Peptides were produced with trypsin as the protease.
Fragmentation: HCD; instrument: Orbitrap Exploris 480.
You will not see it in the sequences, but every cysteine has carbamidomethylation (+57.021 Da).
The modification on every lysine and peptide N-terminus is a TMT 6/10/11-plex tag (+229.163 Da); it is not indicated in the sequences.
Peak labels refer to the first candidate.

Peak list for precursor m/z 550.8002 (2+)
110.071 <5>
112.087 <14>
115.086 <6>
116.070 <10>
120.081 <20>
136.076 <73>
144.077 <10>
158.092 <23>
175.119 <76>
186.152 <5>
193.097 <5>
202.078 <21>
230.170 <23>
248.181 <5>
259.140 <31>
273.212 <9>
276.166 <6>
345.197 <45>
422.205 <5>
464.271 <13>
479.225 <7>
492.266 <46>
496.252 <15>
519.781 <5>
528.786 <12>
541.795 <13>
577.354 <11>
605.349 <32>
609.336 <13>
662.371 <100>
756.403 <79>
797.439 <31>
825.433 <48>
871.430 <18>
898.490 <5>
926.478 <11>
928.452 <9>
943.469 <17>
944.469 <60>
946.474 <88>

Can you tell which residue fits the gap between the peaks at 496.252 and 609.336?
The gap is 113.084, which matches leucine or isoleucine (L/I), residue mass 113.084.

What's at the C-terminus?
Arginine (R).

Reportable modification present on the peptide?
Nope.

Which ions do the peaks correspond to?
mz,ion
175.119,y1
276.166,y2
496.252,y4
609.336,y5
756.403,y6
345.197,b1
492.266,b2
605.349,b3
662.371,b4
825.433,b5
926.478,b6
158.092,y1-17
259.140,y2-17
422.205,y3-17
479.225,y4-17
464.271,a2
577.354,a3
797.439,a5
898.490,a6
541.795,parent-18^2
112.087,imm. R-17
120.081,imm. F
136.076,imm. Y
230.170,intact tag

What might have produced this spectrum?
1) DFIGYTR 99%

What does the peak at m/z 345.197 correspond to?
At m/z 345.197 the ion is b1, which denotes the first residue (D), charge 1+.

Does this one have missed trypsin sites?
No.